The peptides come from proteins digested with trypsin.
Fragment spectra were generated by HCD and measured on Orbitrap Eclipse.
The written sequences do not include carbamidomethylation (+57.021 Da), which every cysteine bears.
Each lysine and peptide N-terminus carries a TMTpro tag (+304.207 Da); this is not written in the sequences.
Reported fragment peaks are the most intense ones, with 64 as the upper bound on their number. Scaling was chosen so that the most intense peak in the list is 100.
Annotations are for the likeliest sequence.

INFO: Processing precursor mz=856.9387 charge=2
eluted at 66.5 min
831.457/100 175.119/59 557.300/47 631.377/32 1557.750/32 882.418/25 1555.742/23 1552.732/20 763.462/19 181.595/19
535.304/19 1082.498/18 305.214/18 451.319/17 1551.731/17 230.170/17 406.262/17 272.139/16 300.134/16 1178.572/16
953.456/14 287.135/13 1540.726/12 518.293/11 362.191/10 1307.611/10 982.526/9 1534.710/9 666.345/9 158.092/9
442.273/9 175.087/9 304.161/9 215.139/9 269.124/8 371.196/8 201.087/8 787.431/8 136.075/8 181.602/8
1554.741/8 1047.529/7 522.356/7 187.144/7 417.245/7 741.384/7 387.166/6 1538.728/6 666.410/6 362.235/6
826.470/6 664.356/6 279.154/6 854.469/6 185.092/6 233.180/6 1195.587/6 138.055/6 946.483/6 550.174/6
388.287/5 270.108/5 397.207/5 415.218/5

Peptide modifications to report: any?
No, none to report.

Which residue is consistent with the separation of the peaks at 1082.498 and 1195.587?
The match is leucine or isoleucine (L/I): gap 113.089, residue mass 113.084.

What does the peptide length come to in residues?
Its length is 12 residues.

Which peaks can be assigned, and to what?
[(175.119, "y1 +R"), (304.161, "y2 +E"), (417.245, "y3 +I"), (518.293, "y4 +T"), (631.377, "y5 +L"), (831.457, "y7 +AE"), (946.483, "y8 +D"), (1047.529, "y9 +T"), (1178.572, "y10 +M"), (1307.611, "y11 +E"), (406.262, "b1 +T"), (535.304, "b2 +E"), (666.345, "b3 +M"), (882.418, "b5 +TD"), (953.456, "b6 +A"), (1082.498, "b7 +E"), (1195.587, "b8 +L"), (158.092, "y1-NH3"), (287.135, "y2-NH3"), (187.144, "internal LT-CO"), (201.087, "internal AE"), (215.139, "internal LT"), (415.218, "internal AELT"), (305.214, "intact tag")]

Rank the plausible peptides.
TEMTDAELTIER
Reliability: very high

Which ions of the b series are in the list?
b1, b2, b3, b5, b6, b7 and b8.